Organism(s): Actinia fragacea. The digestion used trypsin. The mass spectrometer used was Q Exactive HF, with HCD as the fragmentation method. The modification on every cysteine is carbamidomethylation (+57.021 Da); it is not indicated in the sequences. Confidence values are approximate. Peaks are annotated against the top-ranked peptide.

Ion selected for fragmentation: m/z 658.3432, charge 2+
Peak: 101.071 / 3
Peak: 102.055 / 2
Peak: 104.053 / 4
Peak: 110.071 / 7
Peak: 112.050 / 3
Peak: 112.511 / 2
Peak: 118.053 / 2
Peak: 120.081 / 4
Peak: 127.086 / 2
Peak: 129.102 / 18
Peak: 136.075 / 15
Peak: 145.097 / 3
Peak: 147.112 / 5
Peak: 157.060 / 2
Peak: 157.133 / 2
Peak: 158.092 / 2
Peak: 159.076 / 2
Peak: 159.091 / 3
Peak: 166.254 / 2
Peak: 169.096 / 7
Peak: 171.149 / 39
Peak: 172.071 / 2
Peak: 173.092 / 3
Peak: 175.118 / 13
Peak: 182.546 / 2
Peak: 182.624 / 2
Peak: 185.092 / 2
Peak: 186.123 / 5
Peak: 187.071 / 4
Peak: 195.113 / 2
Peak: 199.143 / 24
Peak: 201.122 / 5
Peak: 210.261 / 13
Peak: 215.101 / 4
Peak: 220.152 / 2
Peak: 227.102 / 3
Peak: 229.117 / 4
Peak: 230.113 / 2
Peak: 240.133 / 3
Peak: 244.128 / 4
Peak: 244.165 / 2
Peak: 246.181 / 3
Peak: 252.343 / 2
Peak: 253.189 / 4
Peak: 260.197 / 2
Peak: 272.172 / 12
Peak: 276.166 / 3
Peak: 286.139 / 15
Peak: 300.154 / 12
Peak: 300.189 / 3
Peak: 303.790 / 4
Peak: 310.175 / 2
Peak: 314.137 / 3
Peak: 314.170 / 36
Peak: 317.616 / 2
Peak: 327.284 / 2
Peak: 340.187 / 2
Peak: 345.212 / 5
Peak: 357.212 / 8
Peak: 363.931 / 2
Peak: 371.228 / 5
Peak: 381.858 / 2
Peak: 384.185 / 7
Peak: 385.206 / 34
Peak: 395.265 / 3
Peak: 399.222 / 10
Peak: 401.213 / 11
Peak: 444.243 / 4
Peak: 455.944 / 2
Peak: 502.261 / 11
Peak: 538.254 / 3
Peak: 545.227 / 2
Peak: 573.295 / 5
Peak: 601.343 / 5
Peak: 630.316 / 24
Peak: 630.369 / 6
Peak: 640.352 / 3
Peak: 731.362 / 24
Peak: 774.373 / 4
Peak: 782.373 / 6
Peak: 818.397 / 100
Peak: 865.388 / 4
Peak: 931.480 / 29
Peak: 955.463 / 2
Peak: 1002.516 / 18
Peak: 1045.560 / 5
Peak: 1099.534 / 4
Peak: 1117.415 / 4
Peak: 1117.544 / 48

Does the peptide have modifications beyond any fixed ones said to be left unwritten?
No, none to report.

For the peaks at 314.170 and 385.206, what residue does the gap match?
The gap equals 71.036 and corresponds to alanine (A), which has a residue mass of 71.037.

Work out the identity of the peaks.
175.118	y1
401.213	y3
502.261	y4
573.295	y5
630.316	y6
731.362	y7
818.397	y8
931.480	y9
1002.516	y10
1117.544	y11
199.143	b2
314.170	b3
385.206	b4
158.092	y1-17
384.185	y3-17
1099.534	y11-18
171.149	a2
357.212	a4
145.097	int. AT-28
159.076	int. TG
173.092	int. AT
187.071	int. DA
201.122	int. IS
215.101	int. VD
227.102	int. PE
230.113	int. TGA
286.139	int. VDA
300.154	int. DAI
399.222	int. VDAI
102.055	immonium E

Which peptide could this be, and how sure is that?
VVDAISTGATPER - 0.99

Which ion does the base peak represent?
The peak at m/z 818.397 is y8: the last 8 residues (STGATPER), charge 1+.